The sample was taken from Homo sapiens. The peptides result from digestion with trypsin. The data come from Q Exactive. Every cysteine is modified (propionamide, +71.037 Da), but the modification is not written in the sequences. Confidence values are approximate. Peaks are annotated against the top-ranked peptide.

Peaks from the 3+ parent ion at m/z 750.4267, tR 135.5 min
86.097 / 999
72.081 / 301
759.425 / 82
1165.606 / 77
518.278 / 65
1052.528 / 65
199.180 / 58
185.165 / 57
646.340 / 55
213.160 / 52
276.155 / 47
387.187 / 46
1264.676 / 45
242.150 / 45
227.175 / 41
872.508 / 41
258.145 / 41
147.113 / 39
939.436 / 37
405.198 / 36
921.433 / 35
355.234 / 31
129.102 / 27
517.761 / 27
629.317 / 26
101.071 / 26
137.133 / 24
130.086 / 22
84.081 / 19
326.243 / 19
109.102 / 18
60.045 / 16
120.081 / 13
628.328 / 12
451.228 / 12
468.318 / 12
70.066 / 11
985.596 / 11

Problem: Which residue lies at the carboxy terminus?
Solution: Lysine [K].

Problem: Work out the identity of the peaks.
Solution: 147.113 [y1]; 276.155 [y2]; 405.198 [y3]; 518.278 [y4]; 646.340 [y5]; 759.425 [y6]; 872.508 [y7]; 985.596 [y8]; 939.436 [b9]; 1052.528 [b10]; 1165.606 [b11]; 1264.676 [b12]; 129.102 [y1-18]; 130.086 [y1-17]; 258.145 [y2-18]; 387.187 [y3-18]; 628.328 [y5-18]; 629.317 [y5-17]; 921.433 [b9-18]; 185.165 [internal IV-28]; 199.180 [internal LI-28]; 213.160 [internal IV]; 227.175 [internal LI]; 242.150 [internal LQ]; 326.243 [internal LIV]; 355.234 [internal ILQ]; 468.318 [internal LILQ]; 60.045 [immonium S]; 70.066 [immonium P]; 72.081 [immonium V]; 84.081 [immonium K-17]; 86.097 [immonium L/I]; 101.071 [immonium Q]

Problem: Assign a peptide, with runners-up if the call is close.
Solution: VPQPDSLDSLIVLILQIEEK
Confidence in the match: confident

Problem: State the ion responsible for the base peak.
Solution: The peak at m/z 86.097 comes from immonium L/I, that is, the immonium ion of leucine or isoleucine.

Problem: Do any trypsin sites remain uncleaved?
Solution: None were missed.

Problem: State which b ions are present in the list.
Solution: b9, b10, b11 and b12.

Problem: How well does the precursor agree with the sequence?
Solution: The mass error is +0.7 ppm, as the calculated m/z is 750.4261.